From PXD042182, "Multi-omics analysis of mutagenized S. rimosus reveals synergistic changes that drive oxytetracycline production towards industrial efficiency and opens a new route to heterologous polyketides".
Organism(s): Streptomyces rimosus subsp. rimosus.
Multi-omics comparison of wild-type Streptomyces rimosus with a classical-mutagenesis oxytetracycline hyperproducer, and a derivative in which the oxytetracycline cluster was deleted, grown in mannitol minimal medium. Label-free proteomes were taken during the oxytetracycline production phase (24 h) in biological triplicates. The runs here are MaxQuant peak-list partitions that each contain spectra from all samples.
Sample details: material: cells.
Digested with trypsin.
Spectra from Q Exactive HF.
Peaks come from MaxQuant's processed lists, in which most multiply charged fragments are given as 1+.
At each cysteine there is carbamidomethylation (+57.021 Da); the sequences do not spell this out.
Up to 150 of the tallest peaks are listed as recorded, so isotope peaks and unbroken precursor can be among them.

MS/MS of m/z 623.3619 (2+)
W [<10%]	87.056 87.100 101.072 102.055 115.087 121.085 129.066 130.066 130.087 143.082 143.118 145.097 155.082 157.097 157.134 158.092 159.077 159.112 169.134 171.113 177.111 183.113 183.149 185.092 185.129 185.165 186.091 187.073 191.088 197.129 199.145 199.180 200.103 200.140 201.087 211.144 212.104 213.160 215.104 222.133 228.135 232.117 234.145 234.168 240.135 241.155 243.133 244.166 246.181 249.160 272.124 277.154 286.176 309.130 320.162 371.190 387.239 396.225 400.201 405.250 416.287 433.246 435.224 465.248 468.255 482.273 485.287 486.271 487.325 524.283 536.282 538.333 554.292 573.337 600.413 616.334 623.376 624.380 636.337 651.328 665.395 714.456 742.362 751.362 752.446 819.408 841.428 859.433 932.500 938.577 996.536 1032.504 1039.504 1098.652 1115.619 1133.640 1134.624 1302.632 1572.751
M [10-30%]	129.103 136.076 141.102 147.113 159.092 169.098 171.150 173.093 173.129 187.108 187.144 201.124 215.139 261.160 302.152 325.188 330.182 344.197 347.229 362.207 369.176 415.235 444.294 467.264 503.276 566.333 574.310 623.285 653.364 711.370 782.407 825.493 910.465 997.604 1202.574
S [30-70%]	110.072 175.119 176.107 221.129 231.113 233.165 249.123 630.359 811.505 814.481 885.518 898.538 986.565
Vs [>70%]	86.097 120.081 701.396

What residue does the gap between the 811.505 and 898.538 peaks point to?
Here the gap is 87.033, a match for serine (S) with its residue mass of 87.032.

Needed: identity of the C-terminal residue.
Lysine, written K.

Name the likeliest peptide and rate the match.
FTVSPNLAAVVK, 0.99

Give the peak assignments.
- imm L/I, 86.097
- imm F, 120.081
- y8, 811.505
- b2-H2O, 231.113
- a2, 221.129
- y9, 898.538
- b2, 249.123
- y10, 997.604
- internal-PNL, 325.188
- b3-H2O, 330.182
- y1-H2O, 129.103
- y1, 147.113
- internal-PNLAAV, 566.333
- internal-PNLAA, 467.264
- y4, 416.287
- internal-PNLA, 396.225
- y5, 487.325
- y1-NH3, 130.087
- y7, 714.456
- b2-H2O 13C, 232.117
- y2, 246.181
- imm F 13C, 121.085
- imm L/I 13C, 87.100
- b4, 435.224
- y6, 600.413
- a2 13C, 222.133
- y11, 1098.652
- imm N, 87.056